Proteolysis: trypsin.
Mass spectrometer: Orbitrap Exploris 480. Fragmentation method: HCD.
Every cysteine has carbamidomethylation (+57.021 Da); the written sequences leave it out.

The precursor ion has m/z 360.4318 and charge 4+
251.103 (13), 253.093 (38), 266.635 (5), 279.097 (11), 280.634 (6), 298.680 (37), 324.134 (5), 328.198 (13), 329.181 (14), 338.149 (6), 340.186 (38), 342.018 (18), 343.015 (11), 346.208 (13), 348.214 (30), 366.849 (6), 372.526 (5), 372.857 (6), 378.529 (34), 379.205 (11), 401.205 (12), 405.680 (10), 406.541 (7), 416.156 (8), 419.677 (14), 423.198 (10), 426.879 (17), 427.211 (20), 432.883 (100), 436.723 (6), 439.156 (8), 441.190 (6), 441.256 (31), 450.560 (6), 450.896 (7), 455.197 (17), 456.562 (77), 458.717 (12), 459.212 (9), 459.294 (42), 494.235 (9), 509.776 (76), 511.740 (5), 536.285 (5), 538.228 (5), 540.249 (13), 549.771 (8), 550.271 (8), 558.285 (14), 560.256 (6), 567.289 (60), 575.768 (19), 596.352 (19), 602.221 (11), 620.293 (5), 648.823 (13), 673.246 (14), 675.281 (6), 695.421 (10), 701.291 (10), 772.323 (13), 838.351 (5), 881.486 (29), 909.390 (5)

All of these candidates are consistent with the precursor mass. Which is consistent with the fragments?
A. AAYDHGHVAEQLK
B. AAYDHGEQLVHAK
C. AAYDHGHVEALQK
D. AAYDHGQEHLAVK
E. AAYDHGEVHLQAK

E.

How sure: 0.99
Peak identities: [(251.103, "internal-YD-CO"), (253.093, "internal-DH"), (279.097, "internal-YD"), (298.680, "y5(2+)"), (328.198, "y3-H2O"), (329.181, "y3-NH3"), (340.186, "y9(3+)"), (346.208, "y3"), (348.214, "y6(2+)"), (378.529, "y10(3+)"), (416.156, "internal-YDH"), (423.198, "internal-HGEV"), (432.883, "y11(3+)"), (439.156, "internal-DHGE"), (456.562, "y12(3+)"), (459.294, "y4"), (509.776, "y9(2+)"), (558.285, "y10-H2O(2+)"), (567.289, "y10(2+)"), (596.352, "y5"), (648.823, "y11(2+)"), (695.421, "y6"), (881.486, "y8")]